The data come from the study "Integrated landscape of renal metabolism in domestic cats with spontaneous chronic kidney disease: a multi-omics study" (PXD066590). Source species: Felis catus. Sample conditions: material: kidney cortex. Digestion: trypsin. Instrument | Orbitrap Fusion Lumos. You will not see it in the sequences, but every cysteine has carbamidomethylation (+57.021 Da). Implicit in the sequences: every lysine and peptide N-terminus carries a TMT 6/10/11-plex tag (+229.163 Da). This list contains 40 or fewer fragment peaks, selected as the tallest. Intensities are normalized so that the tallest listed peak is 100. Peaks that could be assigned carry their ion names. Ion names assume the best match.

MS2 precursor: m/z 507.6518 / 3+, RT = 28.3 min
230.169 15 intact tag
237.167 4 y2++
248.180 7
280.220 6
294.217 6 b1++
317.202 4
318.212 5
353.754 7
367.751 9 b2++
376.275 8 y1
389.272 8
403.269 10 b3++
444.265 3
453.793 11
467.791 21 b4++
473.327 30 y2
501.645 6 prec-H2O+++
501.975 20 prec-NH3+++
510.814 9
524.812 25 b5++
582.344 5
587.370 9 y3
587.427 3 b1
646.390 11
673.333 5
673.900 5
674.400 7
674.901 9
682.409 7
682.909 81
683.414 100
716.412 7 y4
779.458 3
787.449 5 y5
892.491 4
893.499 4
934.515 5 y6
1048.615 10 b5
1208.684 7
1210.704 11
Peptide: KFAENPK, probability 99%
Precursor error: +0.3 ppm | Share of listed intensity explained: 38% | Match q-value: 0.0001 | Protein: 3-hydroxyacyl-CoA dehydrogenase (HADH, A0ABI7YAW0) | Position in protein: 87-93 | Measured neutral mass: 1519.934 Da | Residues the ladder does not order: none